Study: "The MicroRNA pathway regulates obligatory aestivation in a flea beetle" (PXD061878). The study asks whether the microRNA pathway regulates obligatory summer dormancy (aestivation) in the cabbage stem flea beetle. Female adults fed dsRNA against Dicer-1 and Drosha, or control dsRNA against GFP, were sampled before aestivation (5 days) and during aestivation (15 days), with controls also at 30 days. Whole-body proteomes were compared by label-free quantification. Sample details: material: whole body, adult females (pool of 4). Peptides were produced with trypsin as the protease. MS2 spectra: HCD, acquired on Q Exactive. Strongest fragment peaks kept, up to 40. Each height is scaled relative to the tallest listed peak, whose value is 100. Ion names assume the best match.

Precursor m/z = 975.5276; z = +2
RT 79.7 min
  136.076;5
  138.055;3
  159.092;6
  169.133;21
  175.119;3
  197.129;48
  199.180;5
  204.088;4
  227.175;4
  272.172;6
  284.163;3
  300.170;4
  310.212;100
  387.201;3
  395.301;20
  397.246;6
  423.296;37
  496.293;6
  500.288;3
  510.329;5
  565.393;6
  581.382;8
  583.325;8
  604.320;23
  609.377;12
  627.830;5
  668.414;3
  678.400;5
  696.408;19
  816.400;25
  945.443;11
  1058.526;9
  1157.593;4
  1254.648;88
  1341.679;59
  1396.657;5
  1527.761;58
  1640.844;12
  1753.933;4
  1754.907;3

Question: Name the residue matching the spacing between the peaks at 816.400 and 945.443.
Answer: The spacing of 129.043 matches glutamate (E), whose residue mass is 129.043.

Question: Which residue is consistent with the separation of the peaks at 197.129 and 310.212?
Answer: It works out to 113.083, which fits leucine or isoleucine (L/I) (residue mass 113.084).

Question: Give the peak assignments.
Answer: 159.092 (immonium W) | 169.133 (a2) | 175.119 (y1) | 197.129 (b2) | 199.180 (internal LI-CO) | 227.175 (internal LI) | 272.172 (y2) | 284.163 (internal SPV) | 300.170 (internal IW) | 310.212 (b3) | 387.201 (internal IWS) | 395.301 (a4) | 397.246 (internal SPVI) | 423.296 (b4) | 500.288 (internal LIWS) | 581.382 (a5) | 604.320 (y5) | 609.377 (b5) | 627.830 (y11^2) | 668.414 (a6) | 678.400 (b6-H2O) | 696.408 (b6) | 816.400 (y7) | 945.443 (y8) | 1058.526 (y9) | 1157.593 (y10) | 1254.648 (y11) | 1341.679 (y12) | 1527.761 (y13) | 1640.844 (y14) | 1753.933 (y15)

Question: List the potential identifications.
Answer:
#1 PVLIWSPVIEPDFGQPR [99%]

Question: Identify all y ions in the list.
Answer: y1, y2, y5, y7, y8, y9, y10, y11, y12, y13, y14 and y15.